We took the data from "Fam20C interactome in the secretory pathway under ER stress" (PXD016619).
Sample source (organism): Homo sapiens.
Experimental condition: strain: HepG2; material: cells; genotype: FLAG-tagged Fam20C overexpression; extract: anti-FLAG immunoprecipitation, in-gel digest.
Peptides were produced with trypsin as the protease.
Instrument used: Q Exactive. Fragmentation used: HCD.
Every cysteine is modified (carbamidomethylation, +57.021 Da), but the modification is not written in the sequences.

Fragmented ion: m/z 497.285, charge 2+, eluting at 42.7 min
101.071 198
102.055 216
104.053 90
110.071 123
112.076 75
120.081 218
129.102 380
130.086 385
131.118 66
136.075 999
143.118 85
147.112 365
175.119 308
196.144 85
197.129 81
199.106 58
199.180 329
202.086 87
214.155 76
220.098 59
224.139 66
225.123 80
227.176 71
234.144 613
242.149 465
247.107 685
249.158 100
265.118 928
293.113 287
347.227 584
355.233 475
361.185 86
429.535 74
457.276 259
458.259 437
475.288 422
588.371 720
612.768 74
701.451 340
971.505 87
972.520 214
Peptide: EYIIQLSK (0.99)
Mods: none; Molecular formula: C46H76N10O14; Monoisotopic mass: 992.5542 Da; Intensity explained: 75%; Backbone bonds with an ion: 6 of 7; Protein match: Tumor necrosis factor alpha-induced protein 2 (TNFAIP2, Q03169); Position in protein: 528-535; Measured neutral mass: 992.555 Da
Peak assignments: 101.071 is Q immonium, 102.055 is a1, 129.102 is y1-H2O, 130.086 is y1-NH3, 136.075 is Y immonium, 147.112 is y1, 199.180 is internal-II-CO, 214.155 is internal-IQ-CO, 227.176 is internal-II, 234.144 is y2, 242.149 is internal-IQ, 265.118 is a2, 293.113 is b2, 347.227 is y3, 355.233 is internal-IIQ, 457.276 is y4-H2O, 458.259 is y4-NH3, 475.288 is y4, 588.371 is y5, 701.451 is y6